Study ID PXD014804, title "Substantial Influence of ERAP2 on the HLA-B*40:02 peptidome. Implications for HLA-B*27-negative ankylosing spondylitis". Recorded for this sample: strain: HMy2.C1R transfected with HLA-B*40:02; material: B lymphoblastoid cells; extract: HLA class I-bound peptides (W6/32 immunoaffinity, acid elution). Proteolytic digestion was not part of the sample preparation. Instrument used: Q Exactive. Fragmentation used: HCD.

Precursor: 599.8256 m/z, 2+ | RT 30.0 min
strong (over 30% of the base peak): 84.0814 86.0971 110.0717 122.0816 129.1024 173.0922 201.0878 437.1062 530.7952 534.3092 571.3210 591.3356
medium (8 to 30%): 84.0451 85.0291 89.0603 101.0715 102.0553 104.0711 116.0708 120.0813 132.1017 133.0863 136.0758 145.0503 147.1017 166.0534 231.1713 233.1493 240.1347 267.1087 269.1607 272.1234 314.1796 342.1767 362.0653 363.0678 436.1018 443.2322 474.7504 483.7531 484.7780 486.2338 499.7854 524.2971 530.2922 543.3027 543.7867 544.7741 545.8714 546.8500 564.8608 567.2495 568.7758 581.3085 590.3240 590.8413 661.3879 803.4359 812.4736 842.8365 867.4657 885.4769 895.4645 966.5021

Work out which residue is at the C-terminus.
Leucine or isoleucine, symbol L/I.

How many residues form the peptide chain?
11 residues long.

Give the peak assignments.
y1+	132.1017
y2+	233.1493
y6+	661.3879
y8+	885.4769
y9++	499.7854
b2+	201.0878
b8+	895.4645
b9+	966.5021
b9++	483.7531
y8-H2O+	867.4657
b9-H2O++	474.7504
a2+	173.0922
imm. E-H2O	84.0451
imm. K-NH3	84.0814
imm. L/I	86.0971
imm. Q	101.0715
imm. E	102.0553
imm. H	110.0717

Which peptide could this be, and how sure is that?
AEISHTQKATL (99%)